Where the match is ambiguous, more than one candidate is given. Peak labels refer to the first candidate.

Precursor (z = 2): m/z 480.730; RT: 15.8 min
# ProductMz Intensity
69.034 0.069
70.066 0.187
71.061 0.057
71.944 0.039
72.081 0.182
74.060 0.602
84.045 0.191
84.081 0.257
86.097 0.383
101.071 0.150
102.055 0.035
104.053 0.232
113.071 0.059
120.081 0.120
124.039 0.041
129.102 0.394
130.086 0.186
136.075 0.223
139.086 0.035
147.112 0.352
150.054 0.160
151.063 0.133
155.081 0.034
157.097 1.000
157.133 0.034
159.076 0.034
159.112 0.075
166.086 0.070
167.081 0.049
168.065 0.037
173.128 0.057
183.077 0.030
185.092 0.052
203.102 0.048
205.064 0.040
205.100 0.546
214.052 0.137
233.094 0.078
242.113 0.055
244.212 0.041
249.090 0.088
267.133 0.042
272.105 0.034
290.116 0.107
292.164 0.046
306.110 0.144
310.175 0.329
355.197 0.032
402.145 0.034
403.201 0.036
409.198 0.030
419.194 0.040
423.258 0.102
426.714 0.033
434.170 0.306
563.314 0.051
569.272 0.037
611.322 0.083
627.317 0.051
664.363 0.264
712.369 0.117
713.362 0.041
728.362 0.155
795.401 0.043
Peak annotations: 147.112 [y1] | 310.175 [y2] | 423.258 [y3] | 627.317 [y5] | 728.362 [y6] | 233.094 [b2] | 129.102 [y1-H2O] | 130.086 [y1-NH3] | 292.164 [y2-H2O] | 563.314 [y5-CH4SO] | 664.363 [y6-CH4SO] | 795.401 [y7-CH4SO] | 74.060 [a1] | 205.100 [a2] | 272.105 [int(MTG-H2O)] | 290.116 [int(MTG)] | 306.110 [int(TGM[+15.9949])] | 419.194 [int(TGM[+15.9949]L)] | 84.081 [immonium K-NH3] | 86.097 [immonium L/I] | 104.053 [immonium M] | 136.075 [immonium Y]
Best hit: TMTGM[+15.9949]LYK (good, 90%); alternatively TM[+15.9949]TGMLYK (speculative, 5%)
PTMs: oxidation on M5 | Elemental formula: C41H69N9O13S2 | Monoisotopic mass: 959.4456 Da | Explained intensity: 53% | Bond coverage: 5 of 7 | Precursor neutral mass: 959.445 Da | Residues whose order the peaks leave open: T1-M2, G4-M5

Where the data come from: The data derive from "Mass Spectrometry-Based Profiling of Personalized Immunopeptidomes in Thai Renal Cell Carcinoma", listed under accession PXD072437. Sample species: Homo sapiens. Recorded for this sample: material: kidney tumour tissue; clinical group: renal cell carcinoma; extract: HLA class I immunopeptides (W6/32 immunoprecipitation); fraction: 2. Digestion enzyme: none used. Instrument | Q Exactive HF.